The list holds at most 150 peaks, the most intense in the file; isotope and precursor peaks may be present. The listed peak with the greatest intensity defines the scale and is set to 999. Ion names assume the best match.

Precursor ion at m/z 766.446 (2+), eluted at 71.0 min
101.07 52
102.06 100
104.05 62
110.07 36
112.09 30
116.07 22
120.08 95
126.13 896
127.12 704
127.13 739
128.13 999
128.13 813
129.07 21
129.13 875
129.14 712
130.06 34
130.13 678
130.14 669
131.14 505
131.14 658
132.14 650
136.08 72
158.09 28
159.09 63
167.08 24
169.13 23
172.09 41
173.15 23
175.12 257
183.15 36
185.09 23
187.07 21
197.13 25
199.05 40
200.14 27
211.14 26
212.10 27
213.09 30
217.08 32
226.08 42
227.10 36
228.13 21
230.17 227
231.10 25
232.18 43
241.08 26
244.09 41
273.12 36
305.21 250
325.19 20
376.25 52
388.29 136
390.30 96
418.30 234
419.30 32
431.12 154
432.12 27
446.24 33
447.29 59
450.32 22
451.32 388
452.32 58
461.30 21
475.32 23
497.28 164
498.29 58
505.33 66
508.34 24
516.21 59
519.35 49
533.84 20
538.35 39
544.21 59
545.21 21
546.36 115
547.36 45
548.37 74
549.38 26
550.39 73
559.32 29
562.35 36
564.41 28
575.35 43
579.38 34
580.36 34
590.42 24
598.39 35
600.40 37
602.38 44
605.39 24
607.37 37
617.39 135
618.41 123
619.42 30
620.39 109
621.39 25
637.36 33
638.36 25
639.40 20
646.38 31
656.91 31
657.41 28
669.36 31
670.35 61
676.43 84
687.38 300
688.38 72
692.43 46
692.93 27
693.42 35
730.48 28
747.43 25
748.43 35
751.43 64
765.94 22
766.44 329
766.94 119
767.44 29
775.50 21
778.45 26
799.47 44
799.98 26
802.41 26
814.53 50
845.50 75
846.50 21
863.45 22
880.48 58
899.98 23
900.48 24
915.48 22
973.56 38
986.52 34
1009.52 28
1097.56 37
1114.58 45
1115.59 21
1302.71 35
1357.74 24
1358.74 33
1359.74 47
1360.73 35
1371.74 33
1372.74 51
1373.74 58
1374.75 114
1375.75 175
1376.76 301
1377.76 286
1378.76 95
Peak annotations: 101.07: imm Q; 112.09: imm R-NH3; 126.13: reporter; 127.12: reporter; 127.13: reporter; 128.13: reporter; 128.13: reporter; 129.13: reporter; 129.14: reporter; 130.13: reporter; 130.14: reporter; 131.14: reporter; 131.14: reporter; 132.14: reporter; 158.09: y1-NH3+; 175.12: y1+; 273.12: y2-NH3+; 305.21: whole tag; 390.30: a1+; 418.30: b1+; 419.30: b1+ isotope; 446.24: y4+; 546.36: b2+; 547.36: b2+ isotope; 559.32: y5+; 617.39: b3+; 669.36: y6-H2O+; 670.35: y6-NH3+; 687.38: y6+; 688.38: y6+ isotope; 730.48: b4+; 766.44: p++; 766.94: p++ isotope; 767.44: p++ 2nd isotope; 802.41: y7+; 845.50: b5+; 846.50: b5+ isotope; 915.48: y8+; 973.56: b6+; 986.52: y9+; 1097.56: y10-NH3+; 1114.58: y10+; 1115.59: y10+ isotope
Suggested sequence: (+304.21)-IQALDQLGVDR, 99%
Intensity explained: 66%
Bonds covered: 8 of 10
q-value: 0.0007
Neutral mass: 1530.877 Da
Order not fixed by the main ion series: G8-D10

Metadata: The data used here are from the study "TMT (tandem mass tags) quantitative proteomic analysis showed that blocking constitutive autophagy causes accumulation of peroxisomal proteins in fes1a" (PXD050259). The biological source of the sample is Arabidopsis thaliana. The sample: material: seedlings; medium: MS solid medium. Enzyme: trypsin. The measurements used Q Exactive HF as the mass spectrometer and HCD for fragmentation.